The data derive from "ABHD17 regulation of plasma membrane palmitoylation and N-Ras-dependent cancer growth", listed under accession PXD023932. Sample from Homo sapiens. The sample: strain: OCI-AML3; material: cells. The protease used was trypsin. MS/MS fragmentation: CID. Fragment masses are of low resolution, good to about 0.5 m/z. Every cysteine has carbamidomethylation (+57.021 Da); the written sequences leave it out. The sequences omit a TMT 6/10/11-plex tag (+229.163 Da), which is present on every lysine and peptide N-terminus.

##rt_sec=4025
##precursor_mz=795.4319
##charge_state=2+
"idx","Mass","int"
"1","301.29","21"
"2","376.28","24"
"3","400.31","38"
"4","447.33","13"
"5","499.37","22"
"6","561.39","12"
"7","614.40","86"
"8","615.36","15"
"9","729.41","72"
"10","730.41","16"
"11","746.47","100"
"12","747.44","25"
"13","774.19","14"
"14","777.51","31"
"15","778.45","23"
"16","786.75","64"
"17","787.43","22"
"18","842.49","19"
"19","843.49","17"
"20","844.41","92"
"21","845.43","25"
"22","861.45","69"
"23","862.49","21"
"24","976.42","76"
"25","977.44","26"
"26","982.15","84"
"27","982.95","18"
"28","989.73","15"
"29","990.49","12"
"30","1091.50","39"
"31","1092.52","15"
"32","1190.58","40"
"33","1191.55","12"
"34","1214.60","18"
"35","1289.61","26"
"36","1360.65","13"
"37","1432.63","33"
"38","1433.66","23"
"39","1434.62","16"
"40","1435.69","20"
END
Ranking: {"AVVDDDANNAK": "99%"}
Modified residues: only the fixed ones | Formula: C61[13C]8H114N16[15N]2O24 | Calculated mass: 1588.8462 Da | Explained intensity: 73% | Protein's organism: Homo sapiens | Observed mass: 1588.849 Da
Fragment assignments: {"y5+": 746.47, "b6+": 844.41, "b4+": 614.40, "y7+": 976.42, "b5+": 729.41, "y6+": 861.45, "precursor-H2O++": 786.75, "y9+": 1190.58, "y8+": 1091.50, "b2+": 400.31, "y10+": 1289.61, "y7+ isotope": 977.44, "b6+ isotope": 845.43, "y5+ isotope": 747.44, "y1+": 376.28, "b3+": 499.37, "b1+": 301.29, "y6+ isotope": 862.49, "b10+": 1214.60, "b5+ isotope": 730.41, "b4+ isotope": 615.36, "y8+ isotope": 1092.52, "y2+": 447.33, "y9+ isotope": 1191.55, "y3+": 561.39}